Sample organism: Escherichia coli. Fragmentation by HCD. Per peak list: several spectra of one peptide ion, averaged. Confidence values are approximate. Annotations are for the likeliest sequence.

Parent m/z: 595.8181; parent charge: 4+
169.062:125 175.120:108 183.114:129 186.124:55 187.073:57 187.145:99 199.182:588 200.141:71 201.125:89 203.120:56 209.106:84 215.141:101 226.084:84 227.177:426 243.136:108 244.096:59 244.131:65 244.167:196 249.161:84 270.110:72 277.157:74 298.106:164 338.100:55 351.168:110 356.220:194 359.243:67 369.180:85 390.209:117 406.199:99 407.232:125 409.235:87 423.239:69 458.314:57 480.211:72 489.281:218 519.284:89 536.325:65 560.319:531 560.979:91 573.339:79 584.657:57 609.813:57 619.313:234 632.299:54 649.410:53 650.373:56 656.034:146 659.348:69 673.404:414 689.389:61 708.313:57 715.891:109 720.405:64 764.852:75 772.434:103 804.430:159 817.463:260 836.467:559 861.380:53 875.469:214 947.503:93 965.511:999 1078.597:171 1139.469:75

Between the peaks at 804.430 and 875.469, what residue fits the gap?
The observed gap, 71.039, agrees with the residue mass of alanine (A), 71.037.

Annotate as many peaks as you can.
y2: 244.17
y3: 407.23
y5: 619.31
y7: 804.43
y8: 875.47
y11++: 609.81
y12++: 659.35
y13++: 715.89
y14++: 772.43
y15+++: 560.98
y16+++: 584.66
y18+++: 656.03
b2: 187.07
y3-NH3: 390.21
b2-H2O: 169.06
b3-H2O: 298.11
int TLAH: 423.24

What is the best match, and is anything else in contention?
EGEVTLAHILVNTQAGKPDYPK 99%

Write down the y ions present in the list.
y2, y3, y5, y7, y8, y11, y12, y13, y14, y15, y16 and y18.

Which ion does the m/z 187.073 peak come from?
m/z 187.073 is labelled b2, which refers to the first 2 residues (EG), charge 1+.

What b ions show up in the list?
b2.

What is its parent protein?
Sel1-repeat-containing protein YjcO (yjcO, P0AF56), residues 103 to 124.